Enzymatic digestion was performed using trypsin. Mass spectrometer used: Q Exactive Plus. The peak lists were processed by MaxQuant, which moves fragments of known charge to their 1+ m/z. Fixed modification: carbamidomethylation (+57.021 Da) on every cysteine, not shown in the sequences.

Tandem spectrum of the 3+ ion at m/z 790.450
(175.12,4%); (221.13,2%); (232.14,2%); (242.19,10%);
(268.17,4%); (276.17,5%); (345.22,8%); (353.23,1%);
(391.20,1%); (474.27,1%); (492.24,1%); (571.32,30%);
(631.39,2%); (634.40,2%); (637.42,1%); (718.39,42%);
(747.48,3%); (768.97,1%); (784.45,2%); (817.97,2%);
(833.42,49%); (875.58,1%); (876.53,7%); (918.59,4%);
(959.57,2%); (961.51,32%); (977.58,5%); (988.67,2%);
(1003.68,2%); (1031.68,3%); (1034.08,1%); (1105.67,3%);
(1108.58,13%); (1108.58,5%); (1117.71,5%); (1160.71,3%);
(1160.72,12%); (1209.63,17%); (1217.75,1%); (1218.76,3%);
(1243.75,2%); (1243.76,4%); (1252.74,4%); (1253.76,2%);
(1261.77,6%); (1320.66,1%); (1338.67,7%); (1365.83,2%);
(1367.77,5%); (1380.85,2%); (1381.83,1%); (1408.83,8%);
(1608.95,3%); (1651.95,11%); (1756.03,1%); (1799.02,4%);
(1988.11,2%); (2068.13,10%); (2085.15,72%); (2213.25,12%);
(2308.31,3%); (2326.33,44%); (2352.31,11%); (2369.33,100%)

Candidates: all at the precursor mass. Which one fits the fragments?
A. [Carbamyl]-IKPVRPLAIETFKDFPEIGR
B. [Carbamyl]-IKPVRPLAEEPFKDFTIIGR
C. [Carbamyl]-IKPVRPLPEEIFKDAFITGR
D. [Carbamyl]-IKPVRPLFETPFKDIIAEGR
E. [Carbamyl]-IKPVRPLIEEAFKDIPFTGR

Answer: A
b and y ions that find a matching peak: 24 for A, 8 for B, 6 for C, 6 for D and 6 for E.

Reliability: 90%
Fragment matches: [(2369.33, "parent"), (2085.15, "y18"), (833.42, "y7"), (718.39, "y6"), (961.51, "y8"), (571.32, "y5"), (1209.63, "y10"), (1108.58, "y9"), (2213.25, "y19"), (1651.95, "b14"), (2068.13, "y18-NH3"), (345.22, "y3"), (1408.83, "b12"), (1338.67, "y11"), (1261.77, "b11"), (276.17, "int(FK)"), (918.59, "b8"), (175.12, "y1"), (1799.02, "b15"), (268.17, "b2-NH3"), (1031.68, "b9"), (1160.71, "b10"), (631.39, "b11^2"), (1243.75, "b11-H2O"), (232.14, "y2"), (1003.68, "a9"), (784.45, "parent-H2O^3"), (817.97, "b14-NH3^2"), (634.40, "int(PVRPLA)"), (1988.11, "y17"), (1034.08, "y18-H2O^2"), (768.97, "b13^2"), (353.23, "int(PVR)"), (637.42, "b5"), (492.24, "int(TFKD)"), (1320.66, "y11-H2O"), (391.20, "int(FKD)"), (474.27, "y4")]